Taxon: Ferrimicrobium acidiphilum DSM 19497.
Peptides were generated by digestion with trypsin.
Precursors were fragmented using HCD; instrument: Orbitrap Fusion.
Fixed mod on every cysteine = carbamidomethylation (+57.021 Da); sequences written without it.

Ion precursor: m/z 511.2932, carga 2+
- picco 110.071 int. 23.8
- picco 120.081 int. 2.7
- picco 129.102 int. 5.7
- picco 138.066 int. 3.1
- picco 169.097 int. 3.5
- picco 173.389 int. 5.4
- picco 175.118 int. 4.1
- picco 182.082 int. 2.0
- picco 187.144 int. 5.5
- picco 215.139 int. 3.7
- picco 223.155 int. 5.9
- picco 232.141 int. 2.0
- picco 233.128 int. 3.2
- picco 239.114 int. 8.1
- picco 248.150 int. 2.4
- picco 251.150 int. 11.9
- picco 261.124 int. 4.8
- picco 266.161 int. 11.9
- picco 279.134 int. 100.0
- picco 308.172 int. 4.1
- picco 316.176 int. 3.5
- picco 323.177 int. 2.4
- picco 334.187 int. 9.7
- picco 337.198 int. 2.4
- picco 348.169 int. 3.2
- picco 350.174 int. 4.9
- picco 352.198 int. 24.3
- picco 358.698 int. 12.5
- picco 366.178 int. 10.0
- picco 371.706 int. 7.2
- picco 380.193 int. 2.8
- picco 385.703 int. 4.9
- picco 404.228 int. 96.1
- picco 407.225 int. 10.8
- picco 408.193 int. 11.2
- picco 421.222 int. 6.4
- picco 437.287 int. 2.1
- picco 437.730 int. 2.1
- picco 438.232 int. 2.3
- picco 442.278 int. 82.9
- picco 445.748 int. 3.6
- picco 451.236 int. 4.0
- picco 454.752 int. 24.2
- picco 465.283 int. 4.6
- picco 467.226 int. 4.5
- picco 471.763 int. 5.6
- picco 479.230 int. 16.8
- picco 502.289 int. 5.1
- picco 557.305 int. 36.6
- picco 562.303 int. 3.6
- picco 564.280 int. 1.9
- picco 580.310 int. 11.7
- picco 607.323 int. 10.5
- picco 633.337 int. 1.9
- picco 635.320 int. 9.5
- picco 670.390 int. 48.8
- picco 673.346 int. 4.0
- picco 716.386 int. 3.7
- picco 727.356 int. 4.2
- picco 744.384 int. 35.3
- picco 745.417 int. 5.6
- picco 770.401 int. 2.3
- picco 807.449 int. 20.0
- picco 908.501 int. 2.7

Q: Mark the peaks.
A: y1 (175.118), y2 (232.141), y4 (442.278), y5 (557.305), y6 (670.390), y7 (807.449), y7(2+) (404.228), y8 (908.501), y8(2+) (454.752), b2 (215.139), b3 (352.198), b4 (465.283), b5 (580.310), y8-H2O(2+) (445.748), b3-H2O (334.187), b5-H2O (562.303), a2 (187.144), a4 (437.287), prec-H2O(2+) (502.289), int HL-CO (223.155), int TH (239.114), int HL (251.150), int HLD (366.178), int THLD (467.226), imm. H (110.071)

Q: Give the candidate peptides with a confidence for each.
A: LTHLDPLGR 0.99

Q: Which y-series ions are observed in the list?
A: y1, y2, y4, y5, y6, y7 and y8.